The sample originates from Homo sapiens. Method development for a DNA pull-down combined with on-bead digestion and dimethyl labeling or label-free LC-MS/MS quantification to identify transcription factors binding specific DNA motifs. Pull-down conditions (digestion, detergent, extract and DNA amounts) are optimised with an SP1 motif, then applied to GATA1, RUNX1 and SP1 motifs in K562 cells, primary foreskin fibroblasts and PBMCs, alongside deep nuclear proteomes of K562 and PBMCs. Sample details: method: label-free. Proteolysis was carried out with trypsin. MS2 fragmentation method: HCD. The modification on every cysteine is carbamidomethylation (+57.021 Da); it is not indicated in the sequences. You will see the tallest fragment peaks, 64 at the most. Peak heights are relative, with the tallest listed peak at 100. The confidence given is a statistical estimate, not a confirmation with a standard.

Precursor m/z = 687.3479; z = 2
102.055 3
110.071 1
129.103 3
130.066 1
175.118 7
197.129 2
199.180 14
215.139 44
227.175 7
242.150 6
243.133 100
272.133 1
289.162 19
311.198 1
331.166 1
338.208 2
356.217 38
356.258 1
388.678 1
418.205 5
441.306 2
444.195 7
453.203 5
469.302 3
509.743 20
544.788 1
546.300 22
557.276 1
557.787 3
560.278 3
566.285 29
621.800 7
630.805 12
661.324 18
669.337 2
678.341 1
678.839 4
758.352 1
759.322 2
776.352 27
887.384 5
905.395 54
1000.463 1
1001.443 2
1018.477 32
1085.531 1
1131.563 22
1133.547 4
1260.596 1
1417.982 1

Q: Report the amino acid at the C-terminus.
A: Residue: arginine (R).

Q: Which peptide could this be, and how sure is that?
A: LQ[Deamidated]LLEDDKENR (firm, 99%)

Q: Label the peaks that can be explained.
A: 243.13: b2 | 905.40: y7 | 215.14: a2 | 356.22: b3 | 1018.48: y8 | 566.29: y9 2+ | 776.35: y6 | 1131.56: y9 | 546.30: y4 | 509.74: y8 2+ | 289.16: y2 | 661.32: y5 | 199.18: internal LL-CO | 630.81: y10 2+ | 621.80: y10-H2O 2+ | 175.12: y1 | 227.18: internal LL | 444.20: y7-H2O 2+ | 887.38: y7-H2O | 418.21: y3 | 453.20: y7 2+ | 678.84: parent-NH3 2+ | 102.06: immonium E | 469.30: b4 | 759.32: y6-NH3 | 441.31: a4 | 1001.44: y8-NH3 | 338.21: b3-H2O | 1260.60: y10 | 1085.53: b9 | 331.17: y5 2+ | 678.34: parent-H2O 2+ | 388.68: y6 2+ | 557.28: y9-H2O 2+ | 1000.46: y8-H2O | 272.13: y2-NH3

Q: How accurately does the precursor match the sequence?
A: Error in ppm: -1.6 (calculated m/z 687.3490).

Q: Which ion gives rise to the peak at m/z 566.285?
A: m/z 566.285 is identified as y9 2+, representing the last 9 residues (LLEDDKENR), charge 2+.